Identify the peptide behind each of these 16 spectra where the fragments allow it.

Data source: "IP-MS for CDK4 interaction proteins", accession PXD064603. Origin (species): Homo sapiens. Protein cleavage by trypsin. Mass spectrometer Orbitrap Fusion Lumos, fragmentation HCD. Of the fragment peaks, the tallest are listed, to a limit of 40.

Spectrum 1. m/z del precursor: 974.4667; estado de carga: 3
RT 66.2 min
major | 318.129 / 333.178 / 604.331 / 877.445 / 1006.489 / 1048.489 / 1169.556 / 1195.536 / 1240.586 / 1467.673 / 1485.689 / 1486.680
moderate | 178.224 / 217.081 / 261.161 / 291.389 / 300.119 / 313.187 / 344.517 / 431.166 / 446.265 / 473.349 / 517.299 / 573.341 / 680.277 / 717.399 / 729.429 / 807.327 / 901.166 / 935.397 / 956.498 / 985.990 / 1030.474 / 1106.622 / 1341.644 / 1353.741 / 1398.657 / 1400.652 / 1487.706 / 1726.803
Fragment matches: b2 217.08 | internal-LF 261.16 | b3-H2O 300.12 | internal-LAQ 313.19 | b3 318.13 | y3 333.18 | b4-H2O 431.17 | y4 446.27 | y5 517.30 | y6 604.33 | b7 807.33 | y8 877.45 | b8 935.40 | y9 1006.49 | b9-H2O 1030.47 | b9 1048.49 | y10 1169.56 | b10 1195.54 | y11 1240.59 | y12 1341.64 | y13 1398.66 | y14-H2O 1467.67 | y14 1485.69 | y14 isotope 1486.68
Top candidate: SETMC(+71.04)LAQLFLQSGTAYEC(+57.02)LSALGEK
Confidence: 0.70

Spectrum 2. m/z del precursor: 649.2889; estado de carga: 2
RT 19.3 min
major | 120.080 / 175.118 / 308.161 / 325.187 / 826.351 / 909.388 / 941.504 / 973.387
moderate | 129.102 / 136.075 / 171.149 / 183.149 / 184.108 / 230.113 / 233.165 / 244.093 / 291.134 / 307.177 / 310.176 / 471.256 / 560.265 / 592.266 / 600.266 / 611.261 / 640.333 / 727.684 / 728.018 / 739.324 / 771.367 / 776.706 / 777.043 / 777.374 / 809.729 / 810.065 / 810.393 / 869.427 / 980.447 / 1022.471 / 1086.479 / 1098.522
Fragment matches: imm F 120.08 | y1 175.12 | a2 184.11 | b3-H2O 307.18 | b3-NH3 308.16 | b3 325.19 | y9-CH4SO++ 560.27 | y9++ 592.27 | y4 611.26 | y5 739.32 | y6 826.35 | y7-CH4SO 909.39 | y7 973.39 | y8-CH4SO 1022.47 | y8 1086.48
Top candidate: NPIM(+15.99)SQC(+71.04)FDR
Confidence: 0.70

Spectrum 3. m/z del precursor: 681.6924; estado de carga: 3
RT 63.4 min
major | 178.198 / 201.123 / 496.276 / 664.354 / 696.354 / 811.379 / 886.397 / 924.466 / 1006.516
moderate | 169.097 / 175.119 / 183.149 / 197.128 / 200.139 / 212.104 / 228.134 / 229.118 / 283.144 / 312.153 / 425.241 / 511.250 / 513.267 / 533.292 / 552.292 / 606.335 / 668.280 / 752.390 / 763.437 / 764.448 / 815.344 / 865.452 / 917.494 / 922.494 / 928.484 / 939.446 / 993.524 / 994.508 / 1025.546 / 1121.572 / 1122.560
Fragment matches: internal-AP 169.10 | y1 175.12 | internal-PV 197.13 | internal-DL-CO 201.12 | internal-AVG 228.13 | internal-DL 229.12 | b3 312.15 | b4 425.24 | b5 496.28 | internal-PAVGAD 511.25 | y4 533.29 | b7 664.35 | y5 696.35 | b8 763.44 | y6 811.38 | y7 924.47 | b11 1006.52
Top candidate: DPVLAPAVGADLLDYC(+71.04)LAR
Confidence: 0.70

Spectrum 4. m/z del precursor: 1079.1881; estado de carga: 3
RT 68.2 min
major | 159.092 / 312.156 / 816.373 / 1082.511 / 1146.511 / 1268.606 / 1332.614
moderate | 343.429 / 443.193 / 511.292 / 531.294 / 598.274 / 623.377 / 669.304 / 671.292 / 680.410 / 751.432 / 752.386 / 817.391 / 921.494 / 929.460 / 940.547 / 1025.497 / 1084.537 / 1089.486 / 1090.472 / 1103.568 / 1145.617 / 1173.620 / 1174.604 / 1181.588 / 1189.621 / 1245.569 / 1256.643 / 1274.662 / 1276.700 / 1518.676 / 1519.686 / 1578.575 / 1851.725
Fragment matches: imm W 159.09 | internal-PVD 312.16 | internal-PVDM 443.19 | y4 598.27 | b6 623.38 | y5 669.30 | b7 751.43 | y6 816.37 | b9-H2O 921.49 | y7 929.46 | y9-CH4SO 1082.51 | y8 1089.49 | a11 1145.62 | y9 1146.51 | b11 1173.62 | y10 1245.57 | b12-H2O 1256.64 | y11-CH4SO 1268.61 | b12 1274.66 | y11 1332.61 | y12 1518.68 | y12 isotope 1519.69
Top candidate: APEVLLQSTYATPVDMWSVGC(+57.02)IFAEM(+15.99)FR with an M+1 precursor
Confidence: 0.90
PTMs: carbamidomethylation on C21 and oxidation on M26

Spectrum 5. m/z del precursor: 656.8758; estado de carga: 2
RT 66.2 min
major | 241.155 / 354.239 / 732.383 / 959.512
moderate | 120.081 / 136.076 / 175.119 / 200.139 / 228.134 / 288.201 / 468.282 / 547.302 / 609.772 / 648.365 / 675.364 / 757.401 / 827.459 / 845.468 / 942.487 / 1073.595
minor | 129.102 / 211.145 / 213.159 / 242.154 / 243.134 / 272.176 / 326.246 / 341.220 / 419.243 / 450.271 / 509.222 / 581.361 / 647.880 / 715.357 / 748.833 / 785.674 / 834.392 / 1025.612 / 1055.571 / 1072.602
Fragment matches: y1 175.12 | internal-LN-CO 200.14 | a2 213.16 | internal-LN 228.13 | b2 241.16 | y2 288.20 | a3 326.25 | internal-LLN 341.22 | b3 354.24 | y3 419.24 | b4-H2O 450.27 | b4 468.28 | y4 547.30 | b5 581.36 | parent-NH3++ 648.37 | y5 675.36 | y6-NH3 715.36 | y6 732.38 | y7 845.47 | y8-NH3 942.49 | y8 959.51 | y9-NH3 1055.57 | y9 1072.60
Top candidate: (+27.99)-VLLNIGQQMLR
Confidence: 0.90
PTMs: formylation on the N-terminus
Precursor mass error: +2.9 ppm

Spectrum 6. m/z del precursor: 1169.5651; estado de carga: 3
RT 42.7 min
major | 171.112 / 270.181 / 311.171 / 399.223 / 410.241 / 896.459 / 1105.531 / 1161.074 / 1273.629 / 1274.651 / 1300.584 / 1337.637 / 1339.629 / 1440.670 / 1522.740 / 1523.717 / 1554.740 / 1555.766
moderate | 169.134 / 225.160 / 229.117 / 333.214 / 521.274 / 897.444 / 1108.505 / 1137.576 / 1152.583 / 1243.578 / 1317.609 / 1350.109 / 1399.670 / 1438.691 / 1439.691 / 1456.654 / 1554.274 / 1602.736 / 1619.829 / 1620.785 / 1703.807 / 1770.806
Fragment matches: b2 171.11 | internal-VE 229.12 | b3 270.18 | internal-PVN 311.17 | y3 333.21 | b4 399.22 | internal-PVNV 410.24 | y8 896.46 | b11 1137.58 | y24++ 1300.58 | y12 1337.64 | y25++ 1350.11 | y13 1438.69 | y13 isotope 1439.69 | y27++ 1456.65 | y29++ 1554.74
Top candidate: GLVEPVNVVDN(+0.98)GDGTHTVTYTPSQEGPYM(+15.99)VSVK
Confidence: 0.85
PTMs: deamidation on N11 and oxidation on M29
Precursor mass error: +5.0 ppm

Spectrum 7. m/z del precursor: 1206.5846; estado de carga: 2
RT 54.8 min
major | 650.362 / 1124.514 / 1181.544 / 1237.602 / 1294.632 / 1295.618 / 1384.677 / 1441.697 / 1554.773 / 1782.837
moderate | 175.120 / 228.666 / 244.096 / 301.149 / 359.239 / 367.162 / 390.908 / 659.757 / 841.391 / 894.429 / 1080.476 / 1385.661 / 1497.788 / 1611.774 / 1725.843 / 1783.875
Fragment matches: y1 175.12 | b3 301.15 | y3 359.24 | y5 650.36 | y7 894.43 | y8 1080.48 | y9 1181.54 | y10 1294.63 | y11 1441.70 | y12 1554.77 | y14 1782.84
Top candidate: SVNESLNNLFITE(+57.02)EDYQALR
Confidence: 0.55
Also possible: SVNE(+57.02)SLNNLFITEEDYQALR 0.10

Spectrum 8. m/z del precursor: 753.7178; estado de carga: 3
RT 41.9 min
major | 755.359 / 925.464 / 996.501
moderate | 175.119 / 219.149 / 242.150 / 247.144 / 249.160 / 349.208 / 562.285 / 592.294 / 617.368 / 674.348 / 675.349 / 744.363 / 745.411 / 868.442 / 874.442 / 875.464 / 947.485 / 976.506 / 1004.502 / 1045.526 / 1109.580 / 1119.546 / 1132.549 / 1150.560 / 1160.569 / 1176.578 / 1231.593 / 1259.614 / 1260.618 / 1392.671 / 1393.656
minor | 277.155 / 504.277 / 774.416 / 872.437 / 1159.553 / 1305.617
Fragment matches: internal-LQ 242.15 | internal-IY-CO 249.16 | internal-IY 277.16 | y3 349.21 | b4 504.28 | y5 592.29 | b5 617.37 | y6 755.36 | y7 868.44 | y8 925.46 | b9 976.51 | y9 996.50 | y10 1109.58 | b10-H2O 1132.55 | b10 1150.56
Top candidate: IKDFLQGSSC(+71.04)IAGIYNETTK
Confidence: 0.90
PTMs: propionamide on C10
Precursor mass error: +2.8 ppm

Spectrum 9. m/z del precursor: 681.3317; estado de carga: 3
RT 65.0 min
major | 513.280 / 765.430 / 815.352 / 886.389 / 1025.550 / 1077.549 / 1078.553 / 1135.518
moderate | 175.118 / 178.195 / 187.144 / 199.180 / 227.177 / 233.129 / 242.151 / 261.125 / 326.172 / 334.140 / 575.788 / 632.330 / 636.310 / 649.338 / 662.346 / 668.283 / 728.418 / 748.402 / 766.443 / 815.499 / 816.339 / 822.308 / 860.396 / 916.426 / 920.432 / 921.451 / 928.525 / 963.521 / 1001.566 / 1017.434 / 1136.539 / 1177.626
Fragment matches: y2-NH3 261.13 | internal-DFA 334.14 | y8++ 513.28 | internal-PYFIQ 649.34 | b5 668.28 | y6-NH3 748.40 | y6 765.43 | b6 815.35 | b7 886.39 | b8 1017.43 | y8 1025.55
Top candidate: (+57.02)-HNIMDFAMPYFIQVMK
Confidence: 0.15
Also possible: H(+57.02)NIMDFAMPYFIQVMK 0.10; HNIM(+57.02)DFAMPYFIQVMK 0.05; HNIMD(+57.02)FAMPYFIQVMK 0.05

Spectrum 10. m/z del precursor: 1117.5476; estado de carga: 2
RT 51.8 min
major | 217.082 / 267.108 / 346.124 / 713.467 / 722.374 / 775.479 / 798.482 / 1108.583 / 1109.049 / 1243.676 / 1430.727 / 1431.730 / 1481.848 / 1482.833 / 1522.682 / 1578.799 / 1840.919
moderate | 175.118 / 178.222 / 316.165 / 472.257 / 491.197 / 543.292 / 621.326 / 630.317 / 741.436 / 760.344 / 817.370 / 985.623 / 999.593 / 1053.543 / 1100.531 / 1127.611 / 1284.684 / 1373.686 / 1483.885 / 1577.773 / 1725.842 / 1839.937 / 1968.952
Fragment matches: y1 175.12 | b2 267.11 | b4-H2O 491.20 | y8 798.48 | y14 1430.73 | y14 isotope 1431.73
Top candidate: EHQNFFGMDESLGPVAVSLR with an M+1 precursor
Confidence: 0.90
PTMs: none

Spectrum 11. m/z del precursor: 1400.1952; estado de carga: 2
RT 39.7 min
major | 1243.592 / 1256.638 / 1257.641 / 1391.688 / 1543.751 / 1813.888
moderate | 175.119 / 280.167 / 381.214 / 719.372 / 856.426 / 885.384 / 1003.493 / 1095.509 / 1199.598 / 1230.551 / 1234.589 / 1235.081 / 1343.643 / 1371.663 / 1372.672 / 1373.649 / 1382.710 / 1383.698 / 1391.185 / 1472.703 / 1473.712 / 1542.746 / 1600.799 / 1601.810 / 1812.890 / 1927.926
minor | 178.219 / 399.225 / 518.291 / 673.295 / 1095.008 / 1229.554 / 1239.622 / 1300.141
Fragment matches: y1 175.12 | internal-PSLT 399.23 | y4 518.29 | y6 719.37 | y7 856.43 | y8 1003.49 | y19++ 1095.01 | y19++ isotope 1095.51 | y10 1199.60 | y22-H2O++ 1234.59 | y22-NH3++ 1235.08 | y11-NH3 1239.62 | y22++ 1243.59 | y11 1256.64 | y11 isotope 1257.64 | y23++ 1300.14 | y24++ 1343.64 | y12 1371.66 | y12 isotope 1372.67 | parent-H2O++ 1391.19 | parent-NH3++ 1391.69 | y13 1472.70 | y13 isotope 1473.71 | b14 1543.75 | y14 1600.80 | y14 isotope 1601.81 | y16 1812.89 | y17 1927.93
Top candidate: LSIPSLTC(+57.02)N(+0.98)PDKTDGPVFHSNTLER
Confidence: 0.60
Also possible: LSIPSLTC(+57.02)NPDKTDGPVFHSNTLER with an M+1 precursor 0.30

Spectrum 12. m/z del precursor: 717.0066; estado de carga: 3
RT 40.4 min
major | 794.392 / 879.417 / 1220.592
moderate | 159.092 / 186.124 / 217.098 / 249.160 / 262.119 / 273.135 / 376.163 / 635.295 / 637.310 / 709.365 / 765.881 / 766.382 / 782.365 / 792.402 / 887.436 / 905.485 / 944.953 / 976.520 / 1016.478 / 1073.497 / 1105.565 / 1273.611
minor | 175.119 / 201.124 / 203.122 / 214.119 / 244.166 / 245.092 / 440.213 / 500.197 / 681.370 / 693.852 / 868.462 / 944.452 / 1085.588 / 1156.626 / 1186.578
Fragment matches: imm W 159.09 | y1 175.12 | internal-SL 201.12 | b2-NH3 245.09 | b2 262.12 | b3 376.16 | y8++ 440.21 | y6 635.30 | y12++ 637.31 | y13++ 693.85 | y15++ 765.88 | y15++ isotope 766.38 | y7 782.37 | y16++ 794.39 | y8 879.42 | y17++ 887.44 | y18++ 944.45 | y18++ isotope 944.95 | y9 1016.48 | y10 1073.50 | y11 1186.58 | y12 1273.61
Top candidate: FNNWGGSLSLGHPFGATGC(+71.04)R
Confidence: 0.70

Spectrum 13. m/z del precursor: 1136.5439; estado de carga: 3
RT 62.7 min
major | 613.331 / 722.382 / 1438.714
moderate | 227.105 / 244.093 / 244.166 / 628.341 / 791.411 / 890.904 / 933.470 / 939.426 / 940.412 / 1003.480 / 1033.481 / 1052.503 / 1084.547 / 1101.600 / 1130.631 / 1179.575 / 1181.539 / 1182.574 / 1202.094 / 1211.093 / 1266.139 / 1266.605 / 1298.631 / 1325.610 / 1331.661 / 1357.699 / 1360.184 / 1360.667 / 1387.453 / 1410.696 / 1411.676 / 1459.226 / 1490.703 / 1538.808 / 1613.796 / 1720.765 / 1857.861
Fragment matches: no ion series assigned
Top candidate: no confident match

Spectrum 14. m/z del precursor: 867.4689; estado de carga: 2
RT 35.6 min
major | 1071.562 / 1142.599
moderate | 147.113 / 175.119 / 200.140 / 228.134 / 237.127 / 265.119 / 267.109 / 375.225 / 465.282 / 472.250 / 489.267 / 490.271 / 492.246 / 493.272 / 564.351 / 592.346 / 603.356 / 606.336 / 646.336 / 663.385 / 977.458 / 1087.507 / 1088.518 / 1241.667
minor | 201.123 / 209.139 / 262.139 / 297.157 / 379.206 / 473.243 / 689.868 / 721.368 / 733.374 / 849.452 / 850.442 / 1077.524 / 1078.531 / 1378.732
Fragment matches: y1 175.12 | internal-LS 201.12 | internal-EH 267.11 | internal-APQ 297.16 | a4 465.28 | b4 493.27 | a5 564.35 | b5 592.35 | y5 646.34 | b6 663.39 | y12++ 689.87 | y6 733.37 | y9 1071.56 | y10 1142.60 | y11 1241.67 | y12 1378.73
Top candidate: LLEHVAPQLSPSC(+71.04)LR
Confidence: 0.70

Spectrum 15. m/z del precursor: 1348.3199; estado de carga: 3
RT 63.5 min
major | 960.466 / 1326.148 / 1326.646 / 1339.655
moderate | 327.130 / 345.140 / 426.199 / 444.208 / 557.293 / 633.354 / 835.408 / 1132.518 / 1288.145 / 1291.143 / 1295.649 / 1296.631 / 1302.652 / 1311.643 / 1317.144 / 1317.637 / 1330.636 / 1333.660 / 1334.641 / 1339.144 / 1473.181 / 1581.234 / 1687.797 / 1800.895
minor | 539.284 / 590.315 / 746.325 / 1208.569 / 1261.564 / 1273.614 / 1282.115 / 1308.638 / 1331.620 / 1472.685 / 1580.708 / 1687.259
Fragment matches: b3-H2O 327.13 | b3 345.14 | b4-H2O 426.20 | b4 444.21 | b5-H2O 539.28 | b5 557.29 | y6 633.35 | y9 960.47 | y11 1132.52 | y12 1261.56 | y26++ 1472.69 | y26++ isotope 1473.18 | y30++ 1687.26
Top candidate: ESQVLLTLTNPVE(+14.02)NLTHVTLFEC(+57.02)EEGDPDDINSTAK
Confidence: 0.10
Also possible: ESQVLLTLTNPVENLTHVTLFEC(+57.02)E(+14.02)EGDPDDINSTAK 0.10; ESQVLLTLTNPVENLTHVTLFE(+14.02)C(+57.02)EEGDPDDINSTAK 0.10

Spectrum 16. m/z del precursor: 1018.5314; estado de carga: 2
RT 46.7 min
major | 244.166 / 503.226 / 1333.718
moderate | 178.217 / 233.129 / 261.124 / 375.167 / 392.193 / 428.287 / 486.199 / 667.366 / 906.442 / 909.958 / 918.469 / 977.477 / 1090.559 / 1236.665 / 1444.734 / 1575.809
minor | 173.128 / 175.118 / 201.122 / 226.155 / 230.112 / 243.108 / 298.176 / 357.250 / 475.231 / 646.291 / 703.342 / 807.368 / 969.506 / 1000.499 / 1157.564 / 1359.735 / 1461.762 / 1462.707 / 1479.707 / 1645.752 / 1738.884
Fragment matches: a2 173.13 | b2 201.12 | y2-H2O 226.16 | internal-PY-CO 233.13 | internal-NQ 243.11 | y2 244.17 | internal-PY 261.12 | b3 298.18 | y3 357.25 | internal-PYN 375.17 | y4 428.29 | internal-PYNQ 503.23 | y12++ 667.37 | b6 703.34 | y16-NH3++ 909.96 | y16++ 918.47 | y11 1236.67 | y12 1333.72 | y13 1461.76 | y14 1575.81 | y15 1738.88
Top candidate: SLPYNQPGTC(+71.04)YTLVALPK
Confidence: 0.65